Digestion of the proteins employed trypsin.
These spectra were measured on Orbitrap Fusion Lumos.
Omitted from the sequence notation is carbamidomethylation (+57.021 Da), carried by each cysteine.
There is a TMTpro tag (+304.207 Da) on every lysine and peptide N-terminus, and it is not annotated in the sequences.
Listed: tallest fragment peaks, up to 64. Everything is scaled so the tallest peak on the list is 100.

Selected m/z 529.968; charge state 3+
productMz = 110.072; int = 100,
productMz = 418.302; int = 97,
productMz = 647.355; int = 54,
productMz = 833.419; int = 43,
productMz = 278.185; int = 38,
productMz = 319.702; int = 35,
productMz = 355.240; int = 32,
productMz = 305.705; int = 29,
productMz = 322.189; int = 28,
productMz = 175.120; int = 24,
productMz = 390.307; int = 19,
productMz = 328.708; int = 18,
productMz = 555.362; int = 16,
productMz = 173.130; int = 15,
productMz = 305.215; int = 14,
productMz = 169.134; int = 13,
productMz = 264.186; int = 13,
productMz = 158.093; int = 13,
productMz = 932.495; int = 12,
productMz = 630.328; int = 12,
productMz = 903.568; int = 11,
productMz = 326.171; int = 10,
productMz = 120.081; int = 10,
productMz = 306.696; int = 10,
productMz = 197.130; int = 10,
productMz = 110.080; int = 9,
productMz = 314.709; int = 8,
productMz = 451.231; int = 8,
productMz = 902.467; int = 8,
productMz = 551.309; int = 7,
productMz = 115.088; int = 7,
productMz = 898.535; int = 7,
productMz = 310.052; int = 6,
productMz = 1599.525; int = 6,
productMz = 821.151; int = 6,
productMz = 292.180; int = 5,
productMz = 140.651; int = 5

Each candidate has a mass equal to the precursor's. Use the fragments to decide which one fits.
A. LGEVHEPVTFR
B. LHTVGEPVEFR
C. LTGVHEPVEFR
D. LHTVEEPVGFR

B: LHTVGEPVEFR.

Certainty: almost certain
Marked peaks: 110.072 = Imm-H | 120.081 = Imm-F | 158.093 = y1-NH3+ | 169.134 = internal-PV-CO | 175.120 = y1+ | 197.130 = internal-PV | 278.185 = b2++ | 305.215 = intact tag | 319.702 = b3-H2O++ | 322.189 = y2+ | 326.171 = internal-EPV | 328.708 = b3++ | 390.307 = a1+ | 418.302 = b1+ | 451.231 = y3+ | 555.362 = b2+ | 630.328 = y5-NH3+ | 647.355 = y5+ | 833.419 = y7+ | 932.495 = y8+